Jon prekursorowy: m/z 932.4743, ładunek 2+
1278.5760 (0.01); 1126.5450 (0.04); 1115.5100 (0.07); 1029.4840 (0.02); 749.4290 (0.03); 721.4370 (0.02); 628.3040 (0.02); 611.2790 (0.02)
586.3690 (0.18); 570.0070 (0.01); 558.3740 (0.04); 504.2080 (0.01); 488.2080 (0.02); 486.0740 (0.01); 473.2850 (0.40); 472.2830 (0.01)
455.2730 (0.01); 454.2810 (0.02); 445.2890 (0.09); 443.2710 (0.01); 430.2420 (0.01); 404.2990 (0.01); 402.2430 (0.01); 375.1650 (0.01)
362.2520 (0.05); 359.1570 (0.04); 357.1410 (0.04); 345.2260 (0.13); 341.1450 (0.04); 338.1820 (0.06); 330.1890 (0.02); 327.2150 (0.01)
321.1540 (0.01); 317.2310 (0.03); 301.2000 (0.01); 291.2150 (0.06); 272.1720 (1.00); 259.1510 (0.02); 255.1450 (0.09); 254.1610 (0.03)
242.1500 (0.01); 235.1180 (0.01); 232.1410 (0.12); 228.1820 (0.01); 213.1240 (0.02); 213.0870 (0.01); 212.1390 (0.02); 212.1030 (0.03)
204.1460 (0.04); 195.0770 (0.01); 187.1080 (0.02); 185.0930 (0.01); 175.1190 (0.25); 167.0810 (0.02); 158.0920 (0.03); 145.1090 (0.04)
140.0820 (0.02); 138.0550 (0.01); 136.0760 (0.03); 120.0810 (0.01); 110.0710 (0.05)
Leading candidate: (+144.10)-SIQLYPNEFPGSDPR
Conf.: 0.99
Modified residues: an iTRAQ 4-plex tag on the N-terminus
Chemical formula: C81[13C]3H126N21[15N]O26
Calculated mass: 1862.9285 Da
Error: +3.0 ppm
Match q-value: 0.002
Protein match: Alpha-1,6-mannosyl-glycoprotein 2-beta-N-acetylglucosaminyltransferase (Mgat2, Q921V5)
Protein positions: 175-189
Organism: Mus musculus
Observed mass: 1862.934 Da
Cleavage: one end was not made by the enzyme
Ion assignments: 120.0810 is immonium F, 136.0760 is immonium Y, 145.1090 is intact tag, 158.0920 is y1-NH3, 175.1190 is y1, 185.0930 is DP-CO internal, 204.1460 is a1, 212.1030 is PN internal, 213.0870 is DP internal, 232.1410 is b1, 242.1500 is IQ internal, 254.1610 is y2-H2O, 255.1450 is y2-NH3, 272.1720 is y2, 317.2310 is a2, 327.2150 is b2-H2O, 341.1450 is PNE internal, 345.2260 is b2, 357.1410 is PGSD internal, 375.1650 is YPN internal, 445.2890 is a3, 455.2730 is b3-H2O, 473.2850 is b3, 504.2080 is YPNE internal, 558.3740 is a4, 586.3690 is b4, 611.2790 is y6-NH3, 628.3040 is y6, 721.4370 is a5, 749.4290 is b5, 1115.5100 is y10, 1278.5760 is y11

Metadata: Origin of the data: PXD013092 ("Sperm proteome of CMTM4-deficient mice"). Organism of origin: Mus musculus. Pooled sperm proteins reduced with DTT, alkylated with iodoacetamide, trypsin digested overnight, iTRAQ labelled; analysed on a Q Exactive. Sample conditions: material: sperm; itraq mix: Cmtm4 knockout and wild type. Cleaved with trypsin. The mass spectrometer was Q Exactive.